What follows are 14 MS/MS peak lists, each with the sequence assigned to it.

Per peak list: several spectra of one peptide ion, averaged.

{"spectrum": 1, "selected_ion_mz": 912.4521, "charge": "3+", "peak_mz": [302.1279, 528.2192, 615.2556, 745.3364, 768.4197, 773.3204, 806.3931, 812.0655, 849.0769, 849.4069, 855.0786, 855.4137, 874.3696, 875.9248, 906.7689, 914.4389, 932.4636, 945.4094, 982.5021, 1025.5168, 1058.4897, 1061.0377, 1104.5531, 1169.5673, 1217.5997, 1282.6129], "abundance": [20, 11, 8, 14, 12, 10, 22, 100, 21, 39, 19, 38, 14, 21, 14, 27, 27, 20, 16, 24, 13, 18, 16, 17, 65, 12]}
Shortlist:
* TAEPESASVLGLHNASLLAENMHSTR 90%
Annotation: [(302.1279, "b3"), (528.2192, "b5"), (615.2556, "b6"), (745.3364, "y6"), (773.3204, "b8"), (812.0655, "y23^3"), (855.0786, "y24^3"), (855.4137, "y24^3 isotope"), (874.3696, "y7"), (875.9248, "y16^2"), (906.7689, "precursor-NH3^3"), (932.4636, "y17^2"), (945.4094, "y8"), (1025.5168, "y19^2"), (1058.4897, "y9"), (1061.0377, "y20^2"), (1104.5531, "y21^2"), (1217.5997, "y23^2")]

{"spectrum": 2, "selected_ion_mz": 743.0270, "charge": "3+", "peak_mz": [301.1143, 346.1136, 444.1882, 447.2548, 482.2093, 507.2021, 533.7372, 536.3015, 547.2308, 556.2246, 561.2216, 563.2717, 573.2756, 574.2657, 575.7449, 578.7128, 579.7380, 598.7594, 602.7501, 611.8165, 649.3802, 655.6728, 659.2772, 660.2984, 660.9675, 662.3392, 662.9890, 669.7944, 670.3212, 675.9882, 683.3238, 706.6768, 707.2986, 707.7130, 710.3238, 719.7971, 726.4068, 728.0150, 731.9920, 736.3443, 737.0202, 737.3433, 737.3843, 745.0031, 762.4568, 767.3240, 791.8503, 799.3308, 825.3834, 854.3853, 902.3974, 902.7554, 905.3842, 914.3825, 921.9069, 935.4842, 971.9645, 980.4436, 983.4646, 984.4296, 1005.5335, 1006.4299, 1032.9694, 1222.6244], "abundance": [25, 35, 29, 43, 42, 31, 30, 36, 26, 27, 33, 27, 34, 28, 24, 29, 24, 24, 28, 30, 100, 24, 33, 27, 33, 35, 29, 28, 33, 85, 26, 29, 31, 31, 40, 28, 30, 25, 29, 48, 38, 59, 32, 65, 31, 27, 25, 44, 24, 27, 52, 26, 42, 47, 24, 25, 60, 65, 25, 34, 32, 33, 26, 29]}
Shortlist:
* SAGHFAGNYTSEDQLLEFLK 90%
Annotation: [(444.1882, "b9-H2O^2"), (482.2093, "b5-H2O"), (536.3015, "y4"), (547.2308, "b11^2"), (602.7501, "b12-H2O^2"), (649.3802, "y5"), (737.0202, "precursor-H2O^3"), (737.3433, "precursor-NH3^3"), (762.4568, "y6"), (791.8503, "y13-NH3^2"), (902.3974, "b17-NH3^2"), (905.3842, "b9"), (984.4296, "b18^2"), (1005.5335, "y8"), (1006.4299, "b10")]

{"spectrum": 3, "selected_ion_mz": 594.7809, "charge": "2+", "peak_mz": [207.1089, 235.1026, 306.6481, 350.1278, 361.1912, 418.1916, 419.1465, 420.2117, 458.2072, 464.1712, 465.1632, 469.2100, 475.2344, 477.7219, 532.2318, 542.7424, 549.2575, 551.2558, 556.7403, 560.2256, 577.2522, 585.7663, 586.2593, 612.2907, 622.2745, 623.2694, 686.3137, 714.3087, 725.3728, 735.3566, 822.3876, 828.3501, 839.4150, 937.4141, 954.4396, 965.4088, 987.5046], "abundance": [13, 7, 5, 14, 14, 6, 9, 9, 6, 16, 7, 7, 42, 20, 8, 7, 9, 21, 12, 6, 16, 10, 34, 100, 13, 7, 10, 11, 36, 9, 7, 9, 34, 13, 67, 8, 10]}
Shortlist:
* SFDNLHNWR 99%
Annotation: [(207.1089, "a2"), (235.1026, "b2"), (306.6481, "y4^2"), (350.1278, "b3"), (361.1912, "y2"), (420.2117, "y6^2"), (458.2072, "y3-NH3"), (464.1712, "b4"), (469.2100, "y7-NH3^2"), (475.2344, "y3"), (477.7219, "y7^2"), (542.7424, "y8-NH3^2"), (549.2575, "a5"), (551.2558, "y8^2"), (560.2256, "b5-NH3"), (577.2522, "b5"), (585.7663, "precursor-H2O^2"), (586.2593, "precursor-NH3^2"), (612.2907, "y4"), (686.3137, "a6"), (714.3087, "b6"), (725.3728, "y5"), (822.3876, "y6-NH3"), (828.3501, "b7"), (839.4150, "y6"), (937.4141, "y7-NH3"), (954.4396, "y7")]

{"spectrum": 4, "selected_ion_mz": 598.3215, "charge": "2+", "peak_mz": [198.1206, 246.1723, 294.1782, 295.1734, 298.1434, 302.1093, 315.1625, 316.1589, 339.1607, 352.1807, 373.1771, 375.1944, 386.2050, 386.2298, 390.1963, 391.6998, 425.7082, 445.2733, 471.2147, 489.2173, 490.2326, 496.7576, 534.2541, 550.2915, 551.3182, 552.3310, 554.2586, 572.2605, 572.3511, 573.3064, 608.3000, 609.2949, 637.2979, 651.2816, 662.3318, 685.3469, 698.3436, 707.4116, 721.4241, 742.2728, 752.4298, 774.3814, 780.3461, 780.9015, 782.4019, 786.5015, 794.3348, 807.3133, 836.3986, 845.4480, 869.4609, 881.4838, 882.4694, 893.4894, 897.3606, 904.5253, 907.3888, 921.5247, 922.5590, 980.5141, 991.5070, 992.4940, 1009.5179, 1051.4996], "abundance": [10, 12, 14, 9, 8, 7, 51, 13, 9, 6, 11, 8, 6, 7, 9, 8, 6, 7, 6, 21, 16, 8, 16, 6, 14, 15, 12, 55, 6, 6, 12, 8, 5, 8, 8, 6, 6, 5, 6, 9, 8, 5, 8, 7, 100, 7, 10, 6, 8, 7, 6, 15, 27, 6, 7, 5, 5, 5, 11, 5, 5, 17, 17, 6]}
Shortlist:
* SVQVPIYDFK 99%
Annotation: [(294.1782, "y2"), (298.1434, "b3-NH3"), (315.1625, "b3"), (391.6998, "y6^2"), (496.7576, "y8-NH3^2"), (554.2586, "y4-H2O"), (572.2605, "y4"), (685.3469, "y5"), (782.4019, "y6"), (881.4838, "y7"), (991.5070, "y8-H2O"), (992.4940, "y8-NH3"), (1009.5179, "y8")]

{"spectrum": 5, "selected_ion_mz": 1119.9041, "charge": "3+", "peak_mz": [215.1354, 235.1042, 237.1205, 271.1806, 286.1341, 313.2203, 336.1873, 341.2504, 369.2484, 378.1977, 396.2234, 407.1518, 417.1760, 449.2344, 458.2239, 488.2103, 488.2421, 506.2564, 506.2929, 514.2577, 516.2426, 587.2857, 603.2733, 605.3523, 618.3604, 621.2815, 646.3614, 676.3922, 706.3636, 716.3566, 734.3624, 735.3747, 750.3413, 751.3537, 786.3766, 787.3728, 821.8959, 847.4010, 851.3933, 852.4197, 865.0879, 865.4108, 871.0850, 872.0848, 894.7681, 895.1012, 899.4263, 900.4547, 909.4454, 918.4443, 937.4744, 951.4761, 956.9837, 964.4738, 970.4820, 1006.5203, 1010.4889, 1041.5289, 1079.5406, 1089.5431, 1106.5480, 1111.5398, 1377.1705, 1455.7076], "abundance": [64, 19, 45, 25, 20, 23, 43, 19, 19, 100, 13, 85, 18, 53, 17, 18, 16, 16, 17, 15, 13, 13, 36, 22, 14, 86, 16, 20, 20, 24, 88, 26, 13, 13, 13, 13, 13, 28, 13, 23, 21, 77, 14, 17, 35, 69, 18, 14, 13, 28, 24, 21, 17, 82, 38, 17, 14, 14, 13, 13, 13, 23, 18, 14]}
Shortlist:
* TLYAGDIMVFPQGLLHYQYNAGTGAAVGLVAF 90%
Annotation: [(215.1354, "b2"), (235.1042, "int(YA)"), (237.1205, "y2"), (286.1341, "int(GDI)"), (336.1873, "y3"), (369.2484, "int(VGLV)"), (378.1977, "b3"), (396.2234, "int(PQGL)"), (407.1518, "int(YAGD)"), (417.1760, "int(GDIM)"), (449.2344, "b4"), (488.2421, "b5-H2O"), (506.2564, "b5"), (506.2929, "y5"), (603.2733, "b6-H2O"), (605.3523, "y6"), (621.2815, "b6"), (646.3614, "int(PQGLLH)"), (676.3922, "y7"), (706.3636, "a7"), (716.3566, "b7-H2O"), (734.3624, "b7"), (735.3747, "b7 isotope"), (847.4010, "b8-H2O"), (865.4108, "b8"), (951.4761, "b17-H2O^2"), (964.4738, "b9"), (1111.5398, "b10"), (1377.1705, "b26^2")]

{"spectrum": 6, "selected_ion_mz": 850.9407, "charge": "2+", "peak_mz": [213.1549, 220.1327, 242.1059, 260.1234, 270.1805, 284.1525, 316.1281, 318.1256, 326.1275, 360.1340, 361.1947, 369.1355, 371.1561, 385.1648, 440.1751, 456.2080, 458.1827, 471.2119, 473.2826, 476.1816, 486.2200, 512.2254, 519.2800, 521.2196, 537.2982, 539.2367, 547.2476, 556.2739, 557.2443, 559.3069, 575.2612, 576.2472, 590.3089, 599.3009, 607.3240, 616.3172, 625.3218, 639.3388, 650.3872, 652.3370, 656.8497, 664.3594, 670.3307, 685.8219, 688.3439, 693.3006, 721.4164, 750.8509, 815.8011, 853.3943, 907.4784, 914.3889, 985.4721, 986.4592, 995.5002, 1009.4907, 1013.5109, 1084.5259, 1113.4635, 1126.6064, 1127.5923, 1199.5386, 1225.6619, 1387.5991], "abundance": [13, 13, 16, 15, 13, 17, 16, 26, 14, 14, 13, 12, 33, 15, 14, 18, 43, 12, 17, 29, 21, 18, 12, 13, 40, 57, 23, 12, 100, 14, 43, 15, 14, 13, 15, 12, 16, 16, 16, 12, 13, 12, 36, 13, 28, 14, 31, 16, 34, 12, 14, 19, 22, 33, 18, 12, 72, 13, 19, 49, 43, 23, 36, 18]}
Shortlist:
* TDTASVLYEAINYIK 99%
Annotation: [(213.1549, "int(VL)"), (260.1234, "int(TAS)"), (318.1256, "b3"), (371.1561, "b4-H2O"), (458.1827, "b5-H2O"), (476.1816, "b5"), (519.2800, "y4-H2O"), (537.2982, "y4"), (557.2443, "b6-H2O"), (575.2612, "b6"), (650.3872, "y5"), (656.8497, "y11^2"), (670.3307, "b7-H2O"), (688.3439, "b7"), (721.4164, "y6"), (995.5002, "y8-H2O"), (1013.5109, "y8"), (1126.6064, "y9"), (1127.5923, "y9 isotope"), (1225.6619, "y10")]

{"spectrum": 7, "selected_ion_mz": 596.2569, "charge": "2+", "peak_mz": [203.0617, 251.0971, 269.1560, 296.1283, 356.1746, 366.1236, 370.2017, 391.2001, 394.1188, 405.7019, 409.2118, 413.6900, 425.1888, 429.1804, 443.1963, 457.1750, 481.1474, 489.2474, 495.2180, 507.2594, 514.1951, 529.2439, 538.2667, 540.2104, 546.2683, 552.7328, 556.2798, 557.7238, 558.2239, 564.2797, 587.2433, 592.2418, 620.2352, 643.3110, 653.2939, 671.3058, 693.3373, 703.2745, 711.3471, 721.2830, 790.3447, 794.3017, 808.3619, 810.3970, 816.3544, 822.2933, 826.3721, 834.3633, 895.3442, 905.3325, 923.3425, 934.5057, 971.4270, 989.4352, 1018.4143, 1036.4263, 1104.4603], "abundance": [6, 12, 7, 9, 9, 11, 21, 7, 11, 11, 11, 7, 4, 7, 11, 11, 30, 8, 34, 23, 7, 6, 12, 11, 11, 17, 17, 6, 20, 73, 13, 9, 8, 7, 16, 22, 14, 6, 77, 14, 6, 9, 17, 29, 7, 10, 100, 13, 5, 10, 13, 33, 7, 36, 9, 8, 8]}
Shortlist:
* SDYDFGHTLH 99%
Annotation: [(203.0617, "b2"), (269.1560, "y2"), (296.1283, "int(GHT)"), (356.1746, "y6^2"), (366.1236, "b3"), (370.2017, "y3"), (394.1188, "int(DYD)"), (409.2118, "int(GHTL)"), (413.6900, "y7^2"), (443.1963, "int(FGHT)"), (457.1750, "int(DFGH)"), (481.1474, "b4"), (489.2474, "y4-H2O"), (495.2180, "y8^2"), (507.2594, "y4"), (546.2683, "y5-H2O"), (552.7328, "y9^2"), (564.2797, "y5"), (587.2433, "precursor-H2O^2"), (693.3373, "y6-H2O"), (711.3471, "y6"), (794.3017, "a7"), (808.3619, "y7-H2O"), (822.2933, "b7"), (826.3721, "y7"), (895.3442, "a8"), (905.3325, "b8-H2O"), (923.3425, "b8"), (971.4270, "y8-H2O"), (989.4352, "y8"), (1018.4143, "b9-H2O"), (1036.4263, "b9"), (1104.4603, "y9")]

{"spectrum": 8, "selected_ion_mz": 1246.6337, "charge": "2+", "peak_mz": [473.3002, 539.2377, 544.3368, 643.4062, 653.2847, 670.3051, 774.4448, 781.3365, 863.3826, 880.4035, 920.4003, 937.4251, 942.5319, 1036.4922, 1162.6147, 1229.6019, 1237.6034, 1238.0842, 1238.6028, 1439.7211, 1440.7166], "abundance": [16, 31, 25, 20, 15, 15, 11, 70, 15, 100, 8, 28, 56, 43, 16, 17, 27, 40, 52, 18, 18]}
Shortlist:
* QANLENQVGVGGYGYPAMVALNVK 90%
Annotation: [(473.3002, "y4"), (539.2377, "b5-NH3"), (544.3368, "y5"), (643.4062, "y6"), (653.2847, "b6-NH3"), (670.3051, "b6"), (774.4448, "y7"), (781.3365, "b7-NH3"), (880.4035, "b8-NH3"), (937.4251, "b9-NH3"), (942.5319, "y9"), (1036.4922, "b10-NH3"), (1162.6147, "y11"), (1237.6034, "precursor-H2O^2"), (1439.7211, "y14"), (1440.7166, "y14 isotope")]

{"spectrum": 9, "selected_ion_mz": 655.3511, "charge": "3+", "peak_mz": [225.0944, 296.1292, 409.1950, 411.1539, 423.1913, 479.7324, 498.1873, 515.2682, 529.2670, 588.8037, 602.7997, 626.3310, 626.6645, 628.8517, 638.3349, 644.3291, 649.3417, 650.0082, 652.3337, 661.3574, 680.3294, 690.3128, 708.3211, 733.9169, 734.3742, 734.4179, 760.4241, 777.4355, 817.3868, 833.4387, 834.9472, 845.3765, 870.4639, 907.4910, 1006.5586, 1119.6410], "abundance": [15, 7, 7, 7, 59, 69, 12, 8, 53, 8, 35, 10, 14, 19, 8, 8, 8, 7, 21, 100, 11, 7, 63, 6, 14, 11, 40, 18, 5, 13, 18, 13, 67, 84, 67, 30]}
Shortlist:
* SHADSPLHLVFVPFLER 99%
Annotation: [(225.0944, "b2"), (296.1292, "b3"), (411.1539, "b4"), (423.1913, "b8^2"), (479.7324, "b9^2"), (498.1873, "b5"), (529.2670, "b10^2"), (602.7997, "b11^2"), (626.3310, "y16^3"), (626.6645, "y16^3 isotope"), (628.8517, "y10^2"), (644.3291, "y5-NH3"), (649.3417, "precursor-H2O^3"), (652.3337, "b12^2"), (661.3574, "y5"), (680.3294, "a7"), (690.3128, "b7-H2O"), (708.3211, "b7"), (733.9169, "y12^2"), (734.4179, "y12^2 isotope"), (760.4241, "y6"), (777.4355, "y13^2"), (817.3868, "a8"), (834.9472, "y14^2"), (845.3765, "b8"), (870.4639, "y15^2"), (907.4910, "y7"), (1006.5586, "y8"), (1119.6410, "y9")]

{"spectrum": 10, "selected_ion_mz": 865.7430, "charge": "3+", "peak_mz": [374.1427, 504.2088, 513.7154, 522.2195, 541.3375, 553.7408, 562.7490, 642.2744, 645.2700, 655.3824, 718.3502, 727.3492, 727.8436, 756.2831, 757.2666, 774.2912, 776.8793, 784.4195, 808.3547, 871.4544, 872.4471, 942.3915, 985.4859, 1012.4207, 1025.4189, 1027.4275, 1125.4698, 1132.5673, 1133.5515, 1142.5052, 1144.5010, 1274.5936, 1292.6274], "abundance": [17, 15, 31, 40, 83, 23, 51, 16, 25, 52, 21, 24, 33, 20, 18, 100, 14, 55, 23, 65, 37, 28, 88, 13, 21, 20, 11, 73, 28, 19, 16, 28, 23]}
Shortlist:
* QMNVGDEPATVYGTFNSENPGIVR 99%
Annotation: [(374.1427, "b3"), (541.3375, "y5"), (645.2700, "b6"), (655.3824, "y6"), (718.3502, "y13-H2O^2"), (727.3492, "y13^2"), (727.8436, "y13^2 isotope"), (756.2831, "b7-H2O"), (757.2666, "b7-NH3"), (774.2912, "b7"), (776.8793, "y14^2"), (784.4195, "y7"), (871.4544, "y8"), (872.4471, "y8 isotope"), (942.3915, "b9"), (985.4859, "y9"), (1025.4189, "b10-H2O"), (1125.4698, "b11-NH3"), (1132.5673, "y10"), (1133.5515, "y10 isotope"), (1142.5052, "b11")]

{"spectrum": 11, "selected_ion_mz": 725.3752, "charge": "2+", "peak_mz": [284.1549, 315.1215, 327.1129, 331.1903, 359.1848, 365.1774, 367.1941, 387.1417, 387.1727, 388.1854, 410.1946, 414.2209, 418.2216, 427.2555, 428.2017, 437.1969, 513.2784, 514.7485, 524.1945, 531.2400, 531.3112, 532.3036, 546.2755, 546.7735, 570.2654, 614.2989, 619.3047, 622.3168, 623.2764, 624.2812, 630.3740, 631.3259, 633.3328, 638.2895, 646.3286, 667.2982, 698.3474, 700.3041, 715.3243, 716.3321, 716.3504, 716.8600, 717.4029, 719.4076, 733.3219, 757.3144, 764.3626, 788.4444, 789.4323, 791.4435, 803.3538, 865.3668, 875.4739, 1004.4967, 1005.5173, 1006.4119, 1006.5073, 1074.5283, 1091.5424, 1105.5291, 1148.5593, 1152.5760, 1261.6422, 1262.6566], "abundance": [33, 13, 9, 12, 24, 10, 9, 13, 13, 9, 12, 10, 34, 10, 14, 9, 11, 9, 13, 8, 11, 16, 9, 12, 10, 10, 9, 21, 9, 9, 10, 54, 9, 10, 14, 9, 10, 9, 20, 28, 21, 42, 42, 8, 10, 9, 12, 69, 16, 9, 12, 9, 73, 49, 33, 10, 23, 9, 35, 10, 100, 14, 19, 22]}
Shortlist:
* STIGSESASVISSPK 99%
Annotation: [(284.1549, "b3-H2O"), (331.1903, "y3"), (359.1848, "b4"), (418.2216, "y4"), (428.2017, "b5-H2O"), (531.3112, "y5"), (546.2755, "y11^2"), (546.7735, "y11^2 isotope"), (622.3168, "y13-H2O^2"), (630.3740, "y6"), (631.3259, "y13^2"), (715.3243, "b8-H2O"), (716.3504, "precursor-H2O^2"), (716.8600, "precursor-NH3^2"), (717.4029, "y7"), (733.3219, "b8"), (788.4444, "y8"), (875.4739, "y9"), (1004.4967, "y10"), (1074.5283, "y11-NH3"), (1091.5424, "y11"), (1148.5593, "y12"), (1261.6422, "y13"), (1262.6566, "y13 isotope")]

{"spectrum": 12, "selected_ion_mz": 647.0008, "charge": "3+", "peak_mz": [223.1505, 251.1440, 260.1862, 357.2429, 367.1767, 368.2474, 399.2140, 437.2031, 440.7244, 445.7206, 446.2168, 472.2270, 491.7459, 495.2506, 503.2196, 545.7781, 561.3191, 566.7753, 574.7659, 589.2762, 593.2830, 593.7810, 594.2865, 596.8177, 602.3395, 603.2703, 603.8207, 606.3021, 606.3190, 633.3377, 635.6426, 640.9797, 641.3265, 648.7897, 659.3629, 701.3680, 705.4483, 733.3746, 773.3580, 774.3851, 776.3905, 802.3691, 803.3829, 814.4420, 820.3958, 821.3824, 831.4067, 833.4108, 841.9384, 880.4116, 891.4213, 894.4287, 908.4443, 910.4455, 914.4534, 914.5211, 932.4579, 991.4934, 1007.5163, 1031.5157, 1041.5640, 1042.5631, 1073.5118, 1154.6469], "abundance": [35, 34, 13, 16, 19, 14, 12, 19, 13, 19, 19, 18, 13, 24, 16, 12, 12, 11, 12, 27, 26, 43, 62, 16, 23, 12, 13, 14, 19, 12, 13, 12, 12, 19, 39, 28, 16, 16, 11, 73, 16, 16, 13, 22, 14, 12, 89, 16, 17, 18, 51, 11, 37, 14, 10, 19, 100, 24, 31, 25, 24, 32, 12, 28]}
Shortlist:
* QQLVHGSSAVTGDGSASPLK 90%
Annotation: [(357.2429, "y3"), (367.1767, "b7-NH3^2"), (445.7206, "b9-H2O^2"), (446.2168, "b9-NH3^2"), (495.2506, "b10-H2O^2"), (545.7781, "b11-H2O^2"), (602.3395, "y6"), (606.3190, "b5"), (640.9797, "precursor-H2O^3"), (659.3629, "y7"), (774.3851, "y8"), (776.3905, "y17-H2O^2"), (831.4067, "y9"), (833.4108, "y18-NH3^2"), (841.9384, "y18^2"), (891.4213, "b9-NH3"), (908.4443, "b9"), (914.4534, "y10-H2O"), (932.4579, "y10"), (1007.5163, "b10"), (1031.5157, "y11")]

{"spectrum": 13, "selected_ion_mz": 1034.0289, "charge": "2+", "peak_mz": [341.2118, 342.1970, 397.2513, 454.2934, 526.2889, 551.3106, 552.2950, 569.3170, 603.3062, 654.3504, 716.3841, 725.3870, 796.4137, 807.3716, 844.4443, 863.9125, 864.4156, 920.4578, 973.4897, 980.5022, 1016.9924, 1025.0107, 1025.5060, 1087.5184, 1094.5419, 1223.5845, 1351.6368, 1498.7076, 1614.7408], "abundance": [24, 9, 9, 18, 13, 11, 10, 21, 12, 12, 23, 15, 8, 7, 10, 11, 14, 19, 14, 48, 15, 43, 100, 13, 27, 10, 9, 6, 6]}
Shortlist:
* QVLIDFQENPSAAQEHLK 99%
Annotation: [(341.2118, "b3"), (342.1970, "int(LID)"), (397.2513, "y3"), (454.2934, "b4"), (526.2889, "y4"), (551.3106, "b5-H2O"), (552.2950, "b5-NH3"), (569.3170, "b5"), (603.3062, "y11-H2O^2"), (654.3504, "y5"), (716.3841, "b6"), (725.3870, "y6"), (796.4137, "y7"), (807.3716, "y14^2"), (844.4443, "b7"), (863.9125, "y15^2"), (864.4156, "y15^2 isotope"), (920.4578, "y16^2"), (973.4897, "b8"), (980.5022, "y9"), (1025.0107, "precursor-H2O^2"), (1025.5060, "precursor-NH3^2"), (1087.5184, "b9"), (1094.5419, "y10"), (1223.5845, "y11"), (1351.6368, "y12"), (1498.7076, "y13")]

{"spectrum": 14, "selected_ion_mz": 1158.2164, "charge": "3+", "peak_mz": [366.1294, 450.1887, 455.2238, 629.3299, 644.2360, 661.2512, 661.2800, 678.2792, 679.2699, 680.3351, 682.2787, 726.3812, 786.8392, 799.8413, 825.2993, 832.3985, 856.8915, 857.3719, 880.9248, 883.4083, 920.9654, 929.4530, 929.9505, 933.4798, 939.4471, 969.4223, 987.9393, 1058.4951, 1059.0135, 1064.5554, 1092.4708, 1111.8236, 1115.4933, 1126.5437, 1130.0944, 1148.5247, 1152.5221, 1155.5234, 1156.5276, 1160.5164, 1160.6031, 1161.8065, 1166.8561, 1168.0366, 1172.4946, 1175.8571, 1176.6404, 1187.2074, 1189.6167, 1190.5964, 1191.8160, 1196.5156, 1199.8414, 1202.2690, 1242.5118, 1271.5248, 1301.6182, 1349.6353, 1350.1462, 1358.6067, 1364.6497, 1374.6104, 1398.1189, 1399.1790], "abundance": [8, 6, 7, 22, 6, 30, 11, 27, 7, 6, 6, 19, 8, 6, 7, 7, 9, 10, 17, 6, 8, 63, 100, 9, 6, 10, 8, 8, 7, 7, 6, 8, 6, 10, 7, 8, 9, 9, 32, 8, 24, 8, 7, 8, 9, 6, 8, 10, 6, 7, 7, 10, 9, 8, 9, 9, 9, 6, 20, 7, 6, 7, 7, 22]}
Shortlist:
* TGYQGGNPPPPYQGSNPPPPYQGGSPPGPPPPYR 90%
Annotation: [(450.1887, "b4"), (455.2238, "int(PPPY)"), (629.3299, "y5"), (661.2512, "b7-NH3"), (678.2792, "b7"), (680.3351, "int(PPPPYQ)"), (726.3812, "y6"), (832.3985, "y16^2"), (880.9248, "y17^2"), (929.4530, "y18^2"), (929.9505, "y18^2 isotope"), (969.4223, "b10"), (1058.4951, "y21^2"), (1059.0135, "y21^2 isotope"), (1152.5221, "precursor-NH3^3"), (1349.6353, "y26^2"), (1350.1462, "y26^2 isotope")]

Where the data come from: Species: Zea mays. Fragmentation was done with CID.